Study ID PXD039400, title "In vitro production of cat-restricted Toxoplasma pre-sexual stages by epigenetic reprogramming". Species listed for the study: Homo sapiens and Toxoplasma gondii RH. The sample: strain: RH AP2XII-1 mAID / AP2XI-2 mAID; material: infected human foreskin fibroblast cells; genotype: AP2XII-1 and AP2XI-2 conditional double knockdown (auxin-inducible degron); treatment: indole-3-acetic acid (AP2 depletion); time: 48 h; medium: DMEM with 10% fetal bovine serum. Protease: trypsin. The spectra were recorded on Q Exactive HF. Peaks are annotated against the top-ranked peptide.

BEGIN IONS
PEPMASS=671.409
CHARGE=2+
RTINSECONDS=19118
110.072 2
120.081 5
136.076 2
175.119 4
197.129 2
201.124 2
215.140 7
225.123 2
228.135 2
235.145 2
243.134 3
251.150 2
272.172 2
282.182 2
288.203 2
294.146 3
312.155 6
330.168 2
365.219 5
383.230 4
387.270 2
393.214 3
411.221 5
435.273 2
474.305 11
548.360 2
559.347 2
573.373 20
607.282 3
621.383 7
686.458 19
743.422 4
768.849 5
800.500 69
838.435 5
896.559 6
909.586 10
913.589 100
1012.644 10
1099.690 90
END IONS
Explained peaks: y1 +R = 175.119 | y2 +L = 288.203 | y3 +V = 387.270 | y4 +S = 474.305 | y5 +V = 573.373 | y6 +L = 686.458 | y7 +N = 800.500 | y8 +L = 913.589 | y9 +V = 1012.644 | y10 +S = 1099.690 | b2 +EL = 243.134 | b3 +S = 330.168 | y8-NH3 = 896.559 | b2-H2O = 225.123 | b3-H2O = 312.155 | b4-H2O = 411.221 | a2 = 215.140 | int LS = 201.124 | int LN = 228.135
Best candidate: ELSVLNLVSVLR - 0.99
Mods: none
Share of listed intensity explained: 83%
Cleavages seen: 10 of 11
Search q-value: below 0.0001
Protein's organism: Toxoplasma gondii
Measured neutral mass: 1340.803 Da
Residues the ladder does not order: E1-L2